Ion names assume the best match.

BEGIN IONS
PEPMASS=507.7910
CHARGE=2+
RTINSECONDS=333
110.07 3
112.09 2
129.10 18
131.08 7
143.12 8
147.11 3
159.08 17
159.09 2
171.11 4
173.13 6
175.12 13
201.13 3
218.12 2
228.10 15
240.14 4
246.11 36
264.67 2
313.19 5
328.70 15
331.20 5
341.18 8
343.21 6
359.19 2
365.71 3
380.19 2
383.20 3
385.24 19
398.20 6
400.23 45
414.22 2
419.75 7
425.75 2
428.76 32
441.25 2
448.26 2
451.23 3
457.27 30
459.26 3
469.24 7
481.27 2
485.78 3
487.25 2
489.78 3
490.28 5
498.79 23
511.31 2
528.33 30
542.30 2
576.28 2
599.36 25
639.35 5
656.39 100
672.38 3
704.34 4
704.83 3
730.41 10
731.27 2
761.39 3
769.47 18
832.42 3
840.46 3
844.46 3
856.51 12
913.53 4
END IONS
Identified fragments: 175.12 = y1 +R, 343.21 = y3 +PA, 400.23 = y4 +G, 528.33 = y5 +K, 264.67 = y5 2+, 599.36 = y6 +A, 656.39 = y7 +G, 328.70 = y7 2+, 769.47 = y8 +L, 385.24 = y8 2+, 856.51 = y9 +S, 428.76 = y9 2+, 913.53 = y10 +G, 457.27 = y10 2+, 159.08 = b2 +TG, 246.11 = b3 +S, 359.19 = b4 +L, 487.25 = b6 +GA, 672.38 = b8 +KG, 840.46 = b10 +PA, 383.20 = y4-NH3, 419.75 = y9-H2O 2+, 448.26 = y10-H2O 2+, 228.10 = b3-H2O, 341.18 = b4-H2O, 398.20 = b5-H2O, 469.24 = b6-H2O, 131.08 = a2, 218.12 = a3, 331.20 = a4, 459.26 = a6, 498.79 = parent-H2O 2+, 143.12 = int(LG-CO), 171.11 = int(LG), 173.13 = int(SL-CO), 201.13 = int(SL), 112.09 = immonium R-NH3
First choice: TGSLGAKGPAR (0.99)
Mods: none; Molecular formula: C42H75N15O14; Monoisotopic mass: 1013.5618 Da; Cleavages seen: 9 of 10; Protein match: Large ribosomal subunit protein uL3 (rplC, A0A8S0WWA4)

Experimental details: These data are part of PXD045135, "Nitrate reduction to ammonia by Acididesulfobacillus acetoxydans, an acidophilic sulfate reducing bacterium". Species sampled: Acididesulfobacillus acetoxydans. Experimental condition: strain: DSM 29876; material: cells; medium: anoxic basal medium with glycerol and yeast extract; time: mid-exponential phase; treatment: sulfate as electron acceptor (20 mM sulfate). Digestion enzyme: trypsin. Instrument and fragmentation method: Orbitrap Exploris 480, HCD.